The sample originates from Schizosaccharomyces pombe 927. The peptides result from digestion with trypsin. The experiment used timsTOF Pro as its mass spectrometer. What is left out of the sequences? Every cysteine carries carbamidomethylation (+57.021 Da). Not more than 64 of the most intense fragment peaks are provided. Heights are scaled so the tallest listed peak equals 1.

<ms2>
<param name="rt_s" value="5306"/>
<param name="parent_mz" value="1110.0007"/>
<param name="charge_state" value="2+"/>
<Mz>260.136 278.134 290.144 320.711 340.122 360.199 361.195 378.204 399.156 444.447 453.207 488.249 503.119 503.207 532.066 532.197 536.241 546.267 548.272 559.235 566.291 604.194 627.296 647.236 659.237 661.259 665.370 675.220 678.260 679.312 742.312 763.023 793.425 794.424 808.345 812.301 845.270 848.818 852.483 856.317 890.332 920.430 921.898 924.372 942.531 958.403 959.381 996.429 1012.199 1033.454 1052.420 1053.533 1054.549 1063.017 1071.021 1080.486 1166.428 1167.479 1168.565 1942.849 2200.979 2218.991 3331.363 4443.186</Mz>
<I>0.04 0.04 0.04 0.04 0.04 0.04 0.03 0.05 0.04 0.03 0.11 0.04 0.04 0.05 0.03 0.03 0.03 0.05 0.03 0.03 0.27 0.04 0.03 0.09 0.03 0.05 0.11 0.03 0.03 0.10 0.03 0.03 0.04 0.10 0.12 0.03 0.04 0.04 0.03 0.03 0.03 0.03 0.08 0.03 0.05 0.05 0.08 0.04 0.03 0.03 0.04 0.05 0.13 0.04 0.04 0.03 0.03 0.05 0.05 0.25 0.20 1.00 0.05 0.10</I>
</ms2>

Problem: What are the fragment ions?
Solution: y2 (290.14); b3-H2O (360.20); b3 (378.20); y3 (453.21); internal PYQV (488.25); b4-H2O (546.27); y4-H2O (548.27); y4 (566.29); y5 (665.37); b5 (679.31); y6 (793.43); b6 (808.35); b8 (1052.42); y8 (1053.53); y15 (1942.85); prec (2218.99)

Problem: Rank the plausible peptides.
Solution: YITWDEDENPYQVLYDR - near certain, 99%

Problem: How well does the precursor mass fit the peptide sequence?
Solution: The expected m/z is 1110.0000, making the error +0.6 ppm.

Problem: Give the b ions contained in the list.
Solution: b3, b5, b6 and b8.

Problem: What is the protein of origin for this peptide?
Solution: Uncharacterized peptidase C18A7.01 (SPBC18A7.01, Q9UUD8), residues 165 to 181.